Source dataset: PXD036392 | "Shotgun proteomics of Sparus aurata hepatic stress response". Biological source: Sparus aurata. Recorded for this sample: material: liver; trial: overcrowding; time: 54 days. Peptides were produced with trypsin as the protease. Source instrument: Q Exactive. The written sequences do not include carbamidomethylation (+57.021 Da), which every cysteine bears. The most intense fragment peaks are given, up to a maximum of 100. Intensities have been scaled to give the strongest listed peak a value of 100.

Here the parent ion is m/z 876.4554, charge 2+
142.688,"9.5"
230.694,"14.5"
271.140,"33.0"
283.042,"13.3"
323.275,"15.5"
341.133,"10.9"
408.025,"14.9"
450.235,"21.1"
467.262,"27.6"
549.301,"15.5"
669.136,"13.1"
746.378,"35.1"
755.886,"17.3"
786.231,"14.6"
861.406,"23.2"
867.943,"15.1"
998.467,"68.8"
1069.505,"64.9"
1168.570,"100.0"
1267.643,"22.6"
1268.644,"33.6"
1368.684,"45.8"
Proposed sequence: VGNLTVVAHDNENLTR, 0.99
Monoisotopic mass: 1750.8962 Da
Bond coverage: 8 of 15
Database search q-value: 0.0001
Precursor neutral mass: 1750.896 Da
Residues whose order the peaks leave open: V1-N3, N11-R16
Annotation: 746.378 y6, 861.406 y7, 998.467 y8, 1069.505 y9, 1168.570 y10, 1267.643 y11, 1368.684 y12, 271.140 b3, 467.262 b5-H2O, 867.943 prec-NH3^2, 1268.644 y11 M+1